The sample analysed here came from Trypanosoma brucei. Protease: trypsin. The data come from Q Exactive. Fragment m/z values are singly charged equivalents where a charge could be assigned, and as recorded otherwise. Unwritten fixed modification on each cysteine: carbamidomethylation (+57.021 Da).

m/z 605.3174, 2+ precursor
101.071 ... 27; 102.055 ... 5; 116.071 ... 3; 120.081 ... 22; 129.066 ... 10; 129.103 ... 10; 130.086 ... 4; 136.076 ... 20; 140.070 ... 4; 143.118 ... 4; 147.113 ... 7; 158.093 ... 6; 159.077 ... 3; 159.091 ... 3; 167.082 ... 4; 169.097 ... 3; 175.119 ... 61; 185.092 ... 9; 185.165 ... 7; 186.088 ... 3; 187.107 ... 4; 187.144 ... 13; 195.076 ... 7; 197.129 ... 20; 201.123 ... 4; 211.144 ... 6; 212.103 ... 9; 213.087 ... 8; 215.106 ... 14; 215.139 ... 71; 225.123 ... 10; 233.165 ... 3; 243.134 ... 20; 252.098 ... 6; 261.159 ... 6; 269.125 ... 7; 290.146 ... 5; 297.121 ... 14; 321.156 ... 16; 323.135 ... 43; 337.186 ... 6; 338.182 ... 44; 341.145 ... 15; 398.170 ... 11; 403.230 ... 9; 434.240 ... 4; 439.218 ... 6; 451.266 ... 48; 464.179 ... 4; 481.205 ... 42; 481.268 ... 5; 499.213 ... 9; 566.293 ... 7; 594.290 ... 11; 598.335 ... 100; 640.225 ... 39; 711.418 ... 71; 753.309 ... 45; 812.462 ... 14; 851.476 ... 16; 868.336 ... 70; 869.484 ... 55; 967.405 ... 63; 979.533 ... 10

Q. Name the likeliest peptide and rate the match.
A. [Gln->pyro-Glu]-QTQGTLFIYR
Confidence in the match: near certain, 99%

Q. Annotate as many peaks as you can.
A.
598.335  y4
711.418  y5
215.139  int(TL)
175.119  y1
869.484  y7
451.266  y3
338.182  y2
323.135  b3-H2O
481.205  b5-H2O
101.071  imm. Q
120.081  imm. F
197.129  int(TL-H2O)
136.076  imm. Y
851.476  y7-H2O
321.156  y2-NH3
341.145  b3
812.462  y6
187.144  int(TL-CO)
594.290  b6-H2O
398.170  b4
979.533  y8-H2O
499.213  b5
185.092  a2
213.087  b2
195.076  b2-H2O
158.093  y1-NH3
261.159  int(LF)
434.240  y3-NH3
233.165  int(LF-CO)
159.077  int(GT)
186.088  int(QG)

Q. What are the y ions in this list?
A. y1, y2, y3, y4, y5, y6 and y7.